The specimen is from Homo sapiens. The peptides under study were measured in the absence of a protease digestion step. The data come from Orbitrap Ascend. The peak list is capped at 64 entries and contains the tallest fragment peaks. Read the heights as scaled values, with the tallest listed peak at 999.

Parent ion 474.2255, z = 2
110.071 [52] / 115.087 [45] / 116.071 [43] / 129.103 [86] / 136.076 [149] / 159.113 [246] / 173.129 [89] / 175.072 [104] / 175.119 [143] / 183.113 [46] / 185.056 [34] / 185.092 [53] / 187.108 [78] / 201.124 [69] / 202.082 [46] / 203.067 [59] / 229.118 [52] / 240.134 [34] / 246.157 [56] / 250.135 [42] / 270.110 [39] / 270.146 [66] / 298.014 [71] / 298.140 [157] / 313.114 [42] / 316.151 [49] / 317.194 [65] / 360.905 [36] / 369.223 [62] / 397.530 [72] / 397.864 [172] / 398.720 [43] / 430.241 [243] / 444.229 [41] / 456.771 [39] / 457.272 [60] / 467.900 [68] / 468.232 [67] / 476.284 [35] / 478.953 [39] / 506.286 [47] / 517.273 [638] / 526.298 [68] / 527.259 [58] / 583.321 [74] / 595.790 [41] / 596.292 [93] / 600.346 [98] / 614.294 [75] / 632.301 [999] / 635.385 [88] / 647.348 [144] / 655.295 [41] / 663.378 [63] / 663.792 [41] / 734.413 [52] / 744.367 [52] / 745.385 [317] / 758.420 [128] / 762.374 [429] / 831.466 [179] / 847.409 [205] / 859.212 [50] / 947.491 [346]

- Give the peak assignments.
  175.119 -> y1 +R, 246.157 -> y2 +A, 430.241 -> y4 +PS, 517.273 -> y5 +S, 632.301 -> y6 +D, 745.385 -> y7 +I, 203.067 -> b2 +DS, 316.151 -> b3 +I, 250.135 -> y5-H2O²⁺, 614.294 -> y6-H2O, 185.056 -> b2-H2O, 298.140 -> b3-H2O, 175.072 -> a2

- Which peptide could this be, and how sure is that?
  DSIDSPSAR
Match confidence: 99%

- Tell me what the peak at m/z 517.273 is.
  The identity of the m/z 517.273 peak is y5: the last 5 residues (SPSAR), charge 1+.

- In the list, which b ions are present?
  b2 and b3.

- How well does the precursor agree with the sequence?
  Theoretical m/z 474.2251; mass error +0.9 ppm.